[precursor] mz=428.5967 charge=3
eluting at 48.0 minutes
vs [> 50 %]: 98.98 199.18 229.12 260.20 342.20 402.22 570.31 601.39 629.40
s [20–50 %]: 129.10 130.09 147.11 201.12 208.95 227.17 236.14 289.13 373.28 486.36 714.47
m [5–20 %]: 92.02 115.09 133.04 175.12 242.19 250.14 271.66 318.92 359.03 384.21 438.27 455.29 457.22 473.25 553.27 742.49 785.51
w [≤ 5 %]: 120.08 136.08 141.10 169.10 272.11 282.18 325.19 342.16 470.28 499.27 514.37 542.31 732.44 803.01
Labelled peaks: 147.11 [y1 +K]; 260.20 [y2 +I]; 373.28 [y3 +L]; 486.36 [y4 +L]; 601.39 [y5 +D]; 714.47 [y6 +L]; 785.51 [y7 +A]; 289.13 [b2 +C(cam)K]; 402.22 [b3 +I]; 499.27 [b4 +P]; 250.14 [b4++]; 570.31 [b5 +A]; 342.20 [b6++ +L]; 129.10 [y1-H2O]; 130.09 [y1-NH3]; 242.19 [y2-H2O]; 272.11 [b2-NH3]; 384.21 [b3-H2O]; 553.27 [b5-NH3]; 133.04 [a1]; 542.31 [a5]; 141.10 [int(PA-CO)]; 169.10 [int(PA)]; 199.18 [int(LL-CO)]; 201.12 [int(LD-CO)]; 227.17 [int(LL)]; 229.12 [int(LD)]; 282.18 [int(IPA)]; 455.29 [int(LDLL)]
Likeliest peptide: C(cam)KIPALDLLIK [firm]
Precursor mass error: -0.0 ppm | Share of listed intensity explained: 74% | Bonds covered: 9 of 10 | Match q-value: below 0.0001 | Taxon: Homo sapiens | Neutral mass: 1282.768 Da | Order not fixed by the main ion series: C1-K2

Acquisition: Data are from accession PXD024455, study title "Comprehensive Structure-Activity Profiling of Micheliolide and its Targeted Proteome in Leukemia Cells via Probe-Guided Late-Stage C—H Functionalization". Sample source (organism): Homo sapiens. Sample details: strain: M9-ENL1; material: cell lysate; extract: neutravidin pull-down with biotinylated micheliolide probe. Digestion of the proteins employed trypsin. Instrument: Q Exactive Plus (fragmentation by HCD).